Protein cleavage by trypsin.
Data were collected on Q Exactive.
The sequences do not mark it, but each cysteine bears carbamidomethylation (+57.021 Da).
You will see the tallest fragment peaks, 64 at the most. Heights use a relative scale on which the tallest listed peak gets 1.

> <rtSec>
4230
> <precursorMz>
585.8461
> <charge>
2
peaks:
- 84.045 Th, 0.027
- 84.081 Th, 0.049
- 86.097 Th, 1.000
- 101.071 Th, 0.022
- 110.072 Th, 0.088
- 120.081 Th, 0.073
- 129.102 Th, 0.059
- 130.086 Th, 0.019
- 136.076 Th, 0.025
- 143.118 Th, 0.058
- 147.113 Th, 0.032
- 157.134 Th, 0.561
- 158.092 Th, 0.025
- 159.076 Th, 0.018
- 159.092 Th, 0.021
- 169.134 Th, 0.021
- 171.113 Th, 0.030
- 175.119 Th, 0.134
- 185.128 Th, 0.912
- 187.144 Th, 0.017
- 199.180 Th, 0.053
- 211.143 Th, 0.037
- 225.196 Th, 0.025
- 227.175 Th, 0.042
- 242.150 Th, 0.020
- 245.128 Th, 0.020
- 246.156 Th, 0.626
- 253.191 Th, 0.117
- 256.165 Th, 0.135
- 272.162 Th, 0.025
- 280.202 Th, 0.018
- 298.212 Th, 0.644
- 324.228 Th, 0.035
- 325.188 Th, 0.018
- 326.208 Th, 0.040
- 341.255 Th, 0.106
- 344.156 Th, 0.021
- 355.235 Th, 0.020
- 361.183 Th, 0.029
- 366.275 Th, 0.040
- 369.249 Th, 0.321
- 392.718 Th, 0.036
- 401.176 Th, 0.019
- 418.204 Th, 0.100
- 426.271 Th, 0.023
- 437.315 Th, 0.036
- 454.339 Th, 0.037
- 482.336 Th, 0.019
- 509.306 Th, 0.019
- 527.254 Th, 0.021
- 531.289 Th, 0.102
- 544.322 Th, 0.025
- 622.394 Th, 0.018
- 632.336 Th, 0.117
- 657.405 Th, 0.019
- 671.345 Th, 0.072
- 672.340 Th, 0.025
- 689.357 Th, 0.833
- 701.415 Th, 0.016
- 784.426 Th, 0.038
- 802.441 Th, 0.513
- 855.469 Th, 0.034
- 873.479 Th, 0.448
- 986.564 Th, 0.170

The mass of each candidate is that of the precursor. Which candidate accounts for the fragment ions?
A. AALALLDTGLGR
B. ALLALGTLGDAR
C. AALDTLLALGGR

B, ALLALGTLGDAR.

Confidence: secure, 99%
Annotated peaks:
ion	m/z
immonium L/I	86.097
internal LG-28	143.118
a2	157.134
y1-17	158.092
internal GT	159.076
internal LG	171.113
y1	175.119
b2	185.128
internal LL-28	199.180
internal LL	227.175
internal ALG	242.150
y2	246.156
internal LGT	272.162
b3-18	280.202
b3	298.212
a4	341.255
y3-17	344.156
internal LALG	355.235
y3	361.183
b4	369.249
y8-18^2	392.718
y4-17	401.176
y4	418.204
a5	454.339
b5	482.336
y5	531.289
b7-18	622.394
y6	632.336
y7-18	671.345
y7	689.357
y8-18	784.426
y8	802.441
y9-18	855.469
y9	873.479
y10	986.564